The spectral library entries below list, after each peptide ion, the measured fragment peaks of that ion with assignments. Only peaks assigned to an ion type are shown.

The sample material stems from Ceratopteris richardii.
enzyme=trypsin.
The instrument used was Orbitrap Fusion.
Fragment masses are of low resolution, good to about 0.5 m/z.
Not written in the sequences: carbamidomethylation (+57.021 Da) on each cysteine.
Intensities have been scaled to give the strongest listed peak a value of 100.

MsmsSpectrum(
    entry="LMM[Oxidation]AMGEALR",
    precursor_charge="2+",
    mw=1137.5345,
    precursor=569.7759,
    peak_mz=[217.15,245.04,359.25,392.18,447.69,463.35,513.33,545.33,546.28,560.47,594.18,676.34,677.39,747.38,748.37,780.32,894.40,895.40,964.52,965.51],
    rel_int=[16,19,15,17,64,24,48,96,24,57,18,51,12,44,18,19,100,35,16,9],
    ion=["a2","b2","y3","b3","y8 2+","b4","y9 2+","y5","y5 13C","precursor-H2O 2+","b5","y6","y6 13C","y7","y7 13C","b7","y8","y8 13C","b9","b9 13C"]
)
Probability: 0.90
Could also be: LM[Oxidation]MAMGEALR, 0.05

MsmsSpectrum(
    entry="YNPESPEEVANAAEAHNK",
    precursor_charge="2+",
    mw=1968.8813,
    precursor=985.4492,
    peak_mz=[580.12,598.15,733.81,846.88,854.16,925.17,926.33,976.32,1024.43,1098.36,1284.21,1354.33,1379.23,1380.36,1466.28,1467.26],
    rel_int=[4,7,16,100,11,12,7,4,4,7,6,6,42,24,19,4],
    ion=["y5-H2O","y5","y14 2+","y16 2+","y8","y9","y9 13C","precursor-H2O 2+","y10","b10-H2O","b12-NH3","b13-H2O","y13","y13 13C","y14","y14 13C"]
)
Probability: 0.99

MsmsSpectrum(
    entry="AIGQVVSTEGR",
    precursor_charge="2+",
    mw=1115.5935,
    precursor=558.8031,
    peak_mz=[452.02,462.09,469.16,532.21,549.30,549.99,648.20,649.10,730.22,747.11,748.10,915.25,932.15,933.11],
    rel_int=[11,10,13,9,100,38,26,5,6,19,9,4,22,9],
    ion=["b5-NH3","y4","b5","y5-NH3","y5","precursor-H2O 2+","y6","y6 13C","y7-NH3","y7","y7 13C","y9-NH3","y9","y9 13C"]
)
Probability: 0.99

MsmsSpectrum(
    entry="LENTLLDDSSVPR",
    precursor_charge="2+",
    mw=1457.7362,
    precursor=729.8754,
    peak_mz=[272.22,458.45,571.24,666.37,684.46,720.70,775.28,781.42,888.50,889.52,983.49,1001.47,1169.56],
    rel_int=[18,11,20,15,22,100,36,14,81,23,19,17,19],
    ion=["y2","y4 or b4","b5","b6-H2O","b6","precursor-H2O 2+","y7","b7-H2O","y8","y8 13C","b9-H2O","b9 or y9","b11-H2O"]
)
Probability: 0.99

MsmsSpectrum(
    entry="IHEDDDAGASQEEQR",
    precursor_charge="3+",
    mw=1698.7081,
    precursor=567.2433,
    peak_mz=[303.13,424.34,432.17,452.77,462.72,506.52,561.26,634.82,689.37,690.21,725.20,763.58,776.33,796.37,853.28,924.42],
    rel_int=[23,27,40,29,58,73,100,44,39,15,28,60,58,21,33,51],
    ion=["y2","y7 2+","y3","y8 2+","b9 2+","b10 2+","y4","b12 2+","y5","y5 13C","b6 or y13 2+","b14 2+","y6","b7","b8","b9"]
)
Probability: 0.99

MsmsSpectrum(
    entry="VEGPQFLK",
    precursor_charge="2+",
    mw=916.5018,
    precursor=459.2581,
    peak_mz=[201.07,229.05,286.15,345.21,407.21,409.68,450.11,632.19,633.29,689.23,690.20,771.20,772.23,818.18,819.14],
    rel_int=[15,25,2,3,3,3,13,5,2,100,35,5,2,8,4],
    ion=["a2","b2","b3","y6 2+","y3","y7 2+","precursor-H2O 2+","y5","y5 13C","y6","y6 13C","b7","b7 13C","y7","y7 13C"]
)
Probability: 0.99